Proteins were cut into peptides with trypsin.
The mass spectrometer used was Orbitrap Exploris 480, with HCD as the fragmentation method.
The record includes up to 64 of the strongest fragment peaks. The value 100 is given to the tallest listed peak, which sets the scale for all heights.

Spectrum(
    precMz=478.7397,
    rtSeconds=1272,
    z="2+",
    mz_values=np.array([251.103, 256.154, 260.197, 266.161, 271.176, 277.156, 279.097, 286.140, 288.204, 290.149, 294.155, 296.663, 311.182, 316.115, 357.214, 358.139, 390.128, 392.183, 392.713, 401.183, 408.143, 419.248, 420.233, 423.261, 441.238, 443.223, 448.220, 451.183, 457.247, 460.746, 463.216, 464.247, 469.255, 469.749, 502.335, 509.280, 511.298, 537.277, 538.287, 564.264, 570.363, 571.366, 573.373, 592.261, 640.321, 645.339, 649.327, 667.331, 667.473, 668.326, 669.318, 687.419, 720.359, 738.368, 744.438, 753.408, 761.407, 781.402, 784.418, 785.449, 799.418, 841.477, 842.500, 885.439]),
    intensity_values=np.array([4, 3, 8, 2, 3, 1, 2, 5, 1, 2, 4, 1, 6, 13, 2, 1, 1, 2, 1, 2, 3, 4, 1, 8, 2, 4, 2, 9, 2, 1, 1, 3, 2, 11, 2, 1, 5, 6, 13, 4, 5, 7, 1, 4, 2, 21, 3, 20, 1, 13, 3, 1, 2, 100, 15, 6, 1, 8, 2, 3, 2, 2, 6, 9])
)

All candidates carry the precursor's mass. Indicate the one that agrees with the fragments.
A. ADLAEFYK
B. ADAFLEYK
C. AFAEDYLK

Choice C, AFAEDYLK. Matched fragment ions of the b and y series: 3 for A, 2 for B and 8 for C.

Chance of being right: 99%
Interpreted peaks: internal-DY-CO 251.103, y2 260.197, internal-YL 277.156, internal-DY 279.097, b3 290.149, internal-AED 316.115, internal-EDY-H2O 390.128, internal-DYL 392.183, b4-H2O 401.183, internal-EDY 408.143, y3 423.261, y7^2 443.223, y4 538.287, y5-H2O 649.327, y5 667.331, y6-H2O 720.359, y6 738.368, y7 885.439